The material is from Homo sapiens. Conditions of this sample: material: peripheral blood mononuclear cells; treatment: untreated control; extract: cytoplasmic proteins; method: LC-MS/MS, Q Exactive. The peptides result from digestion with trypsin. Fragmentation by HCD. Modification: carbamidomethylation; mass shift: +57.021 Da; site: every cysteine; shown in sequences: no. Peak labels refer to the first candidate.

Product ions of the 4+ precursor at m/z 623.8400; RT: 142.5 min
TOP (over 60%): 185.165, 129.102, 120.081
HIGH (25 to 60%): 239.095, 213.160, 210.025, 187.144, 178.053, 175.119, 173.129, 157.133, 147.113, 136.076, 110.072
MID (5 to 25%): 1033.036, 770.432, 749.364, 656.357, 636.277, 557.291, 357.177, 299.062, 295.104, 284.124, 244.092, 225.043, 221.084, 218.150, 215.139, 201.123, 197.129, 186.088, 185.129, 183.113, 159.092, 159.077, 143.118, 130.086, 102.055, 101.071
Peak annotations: 101.071 = immonium Q | 102.055 = immonium E | 110.072 = immonium H | 129.102 = y1-H2O | 130.086 = y1-NH3 | 147.113 = y1 | 185.165 = a2 | 201.123 = y2-NH3 | 213.160 = b2 | 218.150 = y2 | 244.092 = int. GDA | 770.432 = y7-NH3 | 1033.036 = y19^2
Candidate sequences:
#1 IVITGDADIDHDQVLVQAIKEAK via the M+1 peak	0.60
#2 something else	0.40